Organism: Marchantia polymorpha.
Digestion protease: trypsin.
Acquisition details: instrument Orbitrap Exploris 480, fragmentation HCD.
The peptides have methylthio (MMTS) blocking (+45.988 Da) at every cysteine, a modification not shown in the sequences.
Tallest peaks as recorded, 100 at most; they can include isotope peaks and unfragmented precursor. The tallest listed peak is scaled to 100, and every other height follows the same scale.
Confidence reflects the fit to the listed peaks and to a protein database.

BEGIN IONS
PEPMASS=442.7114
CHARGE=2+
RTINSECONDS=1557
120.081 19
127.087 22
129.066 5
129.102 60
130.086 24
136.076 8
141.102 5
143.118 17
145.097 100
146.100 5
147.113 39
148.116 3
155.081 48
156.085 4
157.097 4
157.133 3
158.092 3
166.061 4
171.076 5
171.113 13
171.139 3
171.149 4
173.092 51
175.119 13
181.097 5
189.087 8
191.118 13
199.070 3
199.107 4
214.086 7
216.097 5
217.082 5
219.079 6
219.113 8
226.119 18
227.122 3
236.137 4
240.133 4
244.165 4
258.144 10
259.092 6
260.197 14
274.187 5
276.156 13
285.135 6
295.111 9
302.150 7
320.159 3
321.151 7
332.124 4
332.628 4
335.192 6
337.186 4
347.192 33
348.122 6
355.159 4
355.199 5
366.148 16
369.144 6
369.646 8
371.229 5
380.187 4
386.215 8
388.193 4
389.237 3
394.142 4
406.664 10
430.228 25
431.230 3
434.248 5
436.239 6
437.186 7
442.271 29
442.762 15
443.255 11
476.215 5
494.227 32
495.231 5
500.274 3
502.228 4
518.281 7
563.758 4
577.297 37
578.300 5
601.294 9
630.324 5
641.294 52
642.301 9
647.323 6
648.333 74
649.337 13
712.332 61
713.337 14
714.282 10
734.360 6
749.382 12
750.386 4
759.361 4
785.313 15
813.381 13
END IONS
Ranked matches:
1) ATAFM[Oxidation]AEK (very strong)
Mods: oxidation on M5
Molecular formula: C38H61N9O13S
Calculated monoisotopic mass: 883.4110 Da
Backbone bonds with an ion: 7 of 7
Neutral mass: 883.408 Da
Stretches of unproven order: none
Peak annotations:
mz,ion
120.08,imm F
129.10,y1-H2O
130.09,y1-NH3
145.10,a2
146.10,a2 isotope
147.11,y1
148.12,y1 isotope
155.08,b2-H2O
156.09,b2-H2O isotope
173.09,b2
191.12,int(AF-CO)
219.08,int(M[Oxidation]A)
219.11,int(AF)
226.12,b3-H2O
227.12,b3-H2O isotope
258.14,y2-H2O
276.16,y2
295.11,int(FM[Oxidation])
302.15,int(TAF-H2O)
320.16,int(TAF)
321.15,y5++
347.19,y3
348.12,int(M[Oxidation]AE)
366.15,int(AFM[Oxidation])
430.23,y4-CH4SO
431.23,y4-CH4SO isotope
437.19,int(AFM[Oxidation]A)
476.22,y4-H2O
494.23,y4
495.23,y4 isotope
577.30,y5-CH4SO
578.30,y5-CH4SO isotope
641.29,y5
642.30,y5 isotope
648.33,y6-CH4SO
649.34,y6-CH4SO isotope
712.33,y6
713.34,y6 isotope
749.38,y7-CH4SO
750.39,y7-CH4SO isotope
813.38,y7
Probably mixed in: MKDTDSEEELK (3+, m/z 442.20): y2 260.20, y3 389.24, y4 518.28, y5 647.32, y6 734.36